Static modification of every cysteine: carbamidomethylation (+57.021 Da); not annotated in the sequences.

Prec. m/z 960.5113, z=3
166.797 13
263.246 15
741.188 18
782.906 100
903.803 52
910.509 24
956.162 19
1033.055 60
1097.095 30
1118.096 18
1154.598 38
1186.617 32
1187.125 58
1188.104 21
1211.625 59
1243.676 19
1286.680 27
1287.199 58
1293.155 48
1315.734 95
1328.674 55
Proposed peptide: AVHSLHAYFIRPGDPSIPLLYEVER 60%
Neutral mass: 2878.512 Da
Peak assignments:
782.91: b14^2
1118.10: y19^2
1186.62: y20^2
1187.13: y20^2 isotope
1286.68: y22^2
1315.73: y11

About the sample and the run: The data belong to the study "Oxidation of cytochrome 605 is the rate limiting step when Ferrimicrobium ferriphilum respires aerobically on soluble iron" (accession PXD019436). The sample comes from Ferrimicrobium acidiphilum DSM 19497. Experimental condition: strain: DSM 19497; material: cells. Digestion of the proteins employed trypsin. Spectra were recorded on Orbitrap Fusion using HCD fragmentation.